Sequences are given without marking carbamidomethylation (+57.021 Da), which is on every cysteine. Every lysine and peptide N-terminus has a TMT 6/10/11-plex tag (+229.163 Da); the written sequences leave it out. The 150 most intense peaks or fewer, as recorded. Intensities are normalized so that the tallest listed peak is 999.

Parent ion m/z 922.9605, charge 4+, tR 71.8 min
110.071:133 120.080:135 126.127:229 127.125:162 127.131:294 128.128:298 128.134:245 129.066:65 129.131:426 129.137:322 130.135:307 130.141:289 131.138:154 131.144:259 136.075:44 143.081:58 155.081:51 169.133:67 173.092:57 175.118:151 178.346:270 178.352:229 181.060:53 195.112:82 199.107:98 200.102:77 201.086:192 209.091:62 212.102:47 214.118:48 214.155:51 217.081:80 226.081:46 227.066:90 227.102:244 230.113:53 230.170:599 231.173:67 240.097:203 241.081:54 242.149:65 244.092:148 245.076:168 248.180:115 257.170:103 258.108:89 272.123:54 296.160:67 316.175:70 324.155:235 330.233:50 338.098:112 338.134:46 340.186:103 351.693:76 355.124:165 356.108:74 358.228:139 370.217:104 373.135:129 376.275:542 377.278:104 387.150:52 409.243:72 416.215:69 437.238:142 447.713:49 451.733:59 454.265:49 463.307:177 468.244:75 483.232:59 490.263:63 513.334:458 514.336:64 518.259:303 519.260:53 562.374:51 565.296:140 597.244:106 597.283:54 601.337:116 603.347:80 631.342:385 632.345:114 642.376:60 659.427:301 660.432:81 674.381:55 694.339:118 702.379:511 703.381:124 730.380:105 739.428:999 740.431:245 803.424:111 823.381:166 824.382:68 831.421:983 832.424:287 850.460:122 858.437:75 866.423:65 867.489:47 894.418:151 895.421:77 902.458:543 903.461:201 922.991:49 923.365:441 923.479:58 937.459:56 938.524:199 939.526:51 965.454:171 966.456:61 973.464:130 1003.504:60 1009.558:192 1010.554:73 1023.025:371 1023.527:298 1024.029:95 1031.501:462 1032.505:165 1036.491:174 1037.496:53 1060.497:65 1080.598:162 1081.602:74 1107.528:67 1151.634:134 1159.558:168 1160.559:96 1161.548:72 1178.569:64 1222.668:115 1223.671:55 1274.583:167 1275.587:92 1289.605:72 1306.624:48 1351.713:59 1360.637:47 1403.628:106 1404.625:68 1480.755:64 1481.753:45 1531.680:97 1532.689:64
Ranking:
1) QCLAEAEQDEQLPPELQEEAAAAAQPEHK (confidence 0.99)
Theoretical neutral mass: 3687.8092 Da
Share of listed intensity explained: 77%
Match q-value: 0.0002
Protein: HUWE1-associated protein modifying stress responses 1 (HAPSTR1, Q14CZ0)
Protein positions: 27-55
Taxon: Homo sapiens
Measured neutral mass: 3687.813 Da
Fragment ions:
ion	m/z
immonium H	110.071
tag reporter	126.127
tag reporter	127.125
tag reporter	127.131
tag reporter	128.128
tag reporter	128.134
tag reporter	129.131
tag reporter	129.137
tag reporter	130.135
tag reporter	130.141
tag reporter	131.138
tag reporter	131.144
int AA	143.081
int AE-CO	173.092
int PP	195.112
int PE-CO	199.107
int AQ	200.102
int AE	201.086
int PE-H2O	209.091
int AAA	214.118
int QL-CO	214.155
int DE-CO	217.081
int DE-H2O	227.066
int PE	227.102
int EQ-CO	230.113
cleaved tag	230.170
cleaved tag isotope	231.173
int EQ-H2O	240.097
int QL	242.149
int QD	244.092
int DE	245.076
y2++	257.170
int EQ	258.108
int AEA	272.123
int PPE	324.155
a1	330.233
int PEL	340.186
int EQD-H2O	355.124
b1	358.228
y4++	370.217
int EQD	373.135
y1	376.275
y1 isotope	377.278
int QEE	387.150
int LPPE	437.238
int EQLP	468.244
a2	490.263
y2	513.334
y2 isotope	514.336
b2	518.259
b2 isotope	519.260
int PPELQ	565.296
int PELQE	597.283
a3	603.347
b3	631.342
b3 isotope	632.345
y3	642.376
a4	674.381
int PPELQE	694.339
b4	702.379
b4 isotope	703.381
y4	739.428
y4 isotope	740.431
a5	803.424
b5	831.421
b5 isotope	832.424
y5-NH3	850.460
y5	867.489
b6	902.458
b6 isotope	903.461
y6	938.524
y6 isotope	939.526
a7	1003.504
y7	1009.558
y7 isotope	1010.554
y17++	1023.025
y17++ isotope	1023.527
y17++ 2nd isotope	1024.029
b7	1031.501
b7 isotope	1032.505
y8	1080.598
y8 isotope	1081.602
y9	1151.634
b8	1159.558
b8 isotope	1160.559
y10	1222.668
y10 isotope	1223.671
b9	1274.583
b9 isotope	1275.587
y11	1351.713
b10	1403.628
b10 isotope	1404.625
y12	1480.755
y12 isotope	1481.753
b11	1531.680
b11 isotope	1532.689

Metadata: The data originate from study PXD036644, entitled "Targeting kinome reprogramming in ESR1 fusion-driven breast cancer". The study covers Homo sapiens and Mus musculus. Experimental condition: material: patient-derived xenograft tumor; clinical group: ER-positive breast cancer; fraction: 04. The proteins had been digested by trypsin. Run on LTQ Orbitrap, fragmented with HCD.